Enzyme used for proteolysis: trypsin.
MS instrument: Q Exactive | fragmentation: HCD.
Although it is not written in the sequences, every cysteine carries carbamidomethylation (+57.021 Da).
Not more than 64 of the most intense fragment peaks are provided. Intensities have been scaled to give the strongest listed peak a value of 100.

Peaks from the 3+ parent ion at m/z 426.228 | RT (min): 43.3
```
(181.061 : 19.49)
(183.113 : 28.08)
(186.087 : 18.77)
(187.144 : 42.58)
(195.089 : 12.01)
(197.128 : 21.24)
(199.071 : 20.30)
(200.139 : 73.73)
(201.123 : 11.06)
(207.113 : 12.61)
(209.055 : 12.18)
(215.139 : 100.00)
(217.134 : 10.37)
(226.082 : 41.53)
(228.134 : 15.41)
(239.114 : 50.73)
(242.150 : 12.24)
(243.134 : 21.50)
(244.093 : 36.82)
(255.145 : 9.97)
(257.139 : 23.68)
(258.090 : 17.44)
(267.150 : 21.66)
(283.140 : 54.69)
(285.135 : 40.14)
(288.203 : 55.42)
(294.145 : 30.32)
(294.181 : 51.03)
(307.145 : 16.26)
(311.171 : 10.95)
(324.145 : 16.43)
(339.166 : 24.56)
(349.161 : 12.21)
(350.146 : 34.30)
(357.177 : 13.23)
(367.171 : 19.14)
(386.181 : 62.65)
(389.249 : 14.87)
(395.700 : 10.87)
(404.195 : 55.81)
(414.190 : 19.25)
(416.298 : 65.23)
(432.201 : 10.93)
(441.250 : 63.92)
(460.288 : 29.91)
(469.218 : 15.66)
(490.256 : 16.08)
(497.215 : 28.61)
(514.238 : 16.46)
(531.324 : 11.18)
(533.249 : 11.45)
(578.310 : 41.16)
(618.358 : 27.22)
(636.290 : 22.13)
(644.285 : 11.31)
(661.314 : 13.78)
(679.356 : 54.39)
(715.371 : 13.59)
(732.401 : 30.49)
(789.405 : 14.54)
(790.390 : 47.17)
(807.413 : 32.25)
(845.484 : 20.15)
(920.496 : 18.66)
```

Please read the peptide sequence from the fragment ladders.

The 3+ precursor ion, m/z 426.228, has neutral mass 1275.662 Da.

y series, C-terminal end first, starting from the mass of water plus a proton (19.018):
y2 294.181: +275.163 = a gap that fits F + K (order open)
y3 441.250: +147.069 = F
y4 578.310: +137.060 = H
y5 679.356: +101.046 = T
y6 807.413: +128.057 = Q
y7 920.496: +113.083 = L/I
Last y -> MH+ (whole peptide): 356.17 = a gap, left open

In the b series, reading runs from the N-terminus and begins at a proton (1.007):
b2 243.134: +242.127 = a gap that fits E + L/I, or K + N (order open)
b3 357.177: +114.043 = N

Together the steps give {242.127}NLQTHF{275.163}, with each open stretch written as its mass. L is written for L/I.

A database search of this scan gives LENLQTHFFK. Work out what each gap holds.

The gap of 242.127 is LE, calculated 242.127.
The gap of 275.163 is FK, calculated 275.163.
Its calculated mass is 1275.661 Da, and the precursor gives 1275.662.

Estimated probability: 99%
Peak annotations: {"a2": 215.139, "b2": 243.134, "y2": 294.181, "b3-H2O": 339.166, "int. QTH-H2O": 349.161, "b3": 357.177, "int. QTH": 367.171, "int. THF": 386.181, "y6-NH3²⁺": 395.700, "int. HFF": 432.201, "y3": 441.250, "int. QTHF": 514.238, "int. THFF": 533.249, "y4": 578.310, "y5": 679.356, "y6-H2O": 789.405, "y6-NH3": 790.390, "y6": 807.413, "y7": 920.496}